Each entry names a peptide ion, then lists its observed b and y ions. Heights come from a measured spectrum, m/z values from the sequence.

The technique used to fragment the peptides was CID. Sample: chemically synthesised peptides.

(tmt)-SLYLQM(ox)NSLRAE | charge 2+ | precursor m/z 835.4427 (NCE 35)
{761.916, 100}[b11 2+] {593.350, 67}[b3] {706.434, 67}[b4] {726.398, 67}[b10 2+]
{430.286, 33}[b2]

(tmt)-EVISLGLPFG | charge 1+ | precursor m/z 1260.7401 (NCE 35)
{941.587, 100}[b7] {828.503, 74}[b6] {571.365, 19}[b3] {771.481, 19}[b5]
{658.397, 18}[b4] {458.281, 13}[b2] {359.213, 3}[b1] {1185.708, 1}[b9]

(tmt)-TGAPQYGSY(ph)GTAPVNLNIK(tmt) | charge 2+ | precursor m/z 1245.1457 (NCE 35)
{1026.651, 100}[y7] {1463.641, 35}[b12] {459.276, 29}[b3] {830.530, 28}[y5]
{1097.688, 28}[y8] {847.451, 21}[b6] {1642.840, 21}[y13] {684.388, 19}[b5]
{603.403, 18}[y3] {1255.757, 16}[y10] {1198.736, 13}[y9] {1659.762, 13}[b14]
{376.276, 12}[y1] {716.487, 12}[y4] {1016.011, 12}[y16 2+] {489.360, 10}[y2]
{904.473, 10}[b7] {991.505, 10}[b8] {1805.904, 10}[y14] {1886.889, 10}[b16]
{1773.805, 8}[b15] {1585.819, 6}[y12] {388.239, 5}[b2] {1498.787, 5}[y11]
{1933.962, 5}[y15] {1392.603, 4}[b11] {929.598, 3}[y6] {1080.040, 3}[y18 2+]
{1291.556, 3}[b10] {903.455, 2}[y14 2+] {967.485, 2}[y15 2+] {1560.693, 2}[b13]
{556.329, 1}[b4] {1234.534, 1}[b9]